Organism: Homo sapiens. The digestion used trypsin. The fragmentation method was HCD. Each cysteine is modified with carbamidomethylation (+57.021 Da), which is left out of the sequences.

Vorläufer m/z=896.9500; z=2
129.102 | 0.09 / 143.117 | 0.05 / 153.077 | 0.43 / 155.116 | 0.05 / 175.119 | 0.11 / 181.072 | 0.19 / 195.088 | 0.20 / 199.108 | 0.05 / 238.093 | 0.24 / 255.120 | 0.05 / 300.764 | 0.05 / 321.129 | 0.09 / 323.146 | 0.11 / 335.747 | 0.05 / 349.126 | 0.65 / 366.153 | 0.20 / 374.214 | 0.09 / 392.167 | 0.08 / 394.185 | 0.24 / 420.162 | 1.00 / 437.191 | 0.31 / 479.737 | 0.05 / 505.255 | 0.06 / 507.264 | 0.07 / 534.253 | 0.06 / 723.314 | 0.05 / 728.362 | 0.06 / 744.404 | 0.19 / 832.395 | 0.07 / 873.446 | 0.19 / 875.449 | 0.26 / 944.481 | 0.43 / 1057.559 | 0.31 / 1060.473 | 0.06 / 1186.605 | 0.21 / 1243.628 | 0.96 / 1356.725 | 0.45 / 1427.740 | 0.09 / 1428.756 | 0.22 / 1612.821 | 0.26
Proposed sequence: (carb)-HGQALGELAEQLEQAR - very high, 99%
Mods: carbamylation on the N-terminus; Molecular formula: C74H121N25O27; Error: -0.5 ppm; Share of listed intensity explained: 76%; Organism: Homo sapiens; Precursor neutral mass: 1791.885 Da
Assigned peaks: y1 +R = 175.119 | y3 +QA = 374.214 | y6 +QLE = 744.404 | y7 +E = 873.446 | y8 +A = 944.481 | y9 +L = 1057.559 | y10 +E = 1186.605 | y11 +G = 1243.628 | y12 +L = 1356.725 | y13 +A = 1427.740 | y15 +GQ = 1612.821 | b1 +(carb)-H = 181.072 | b2 +G = 238.093 | b3 +Q = 366.153 | b4 +A = 437.191 | b3-NH3 = 349.126 | b4-NH3 = 420.162 | b8-NH3 = 832.395 | a1 = 153.077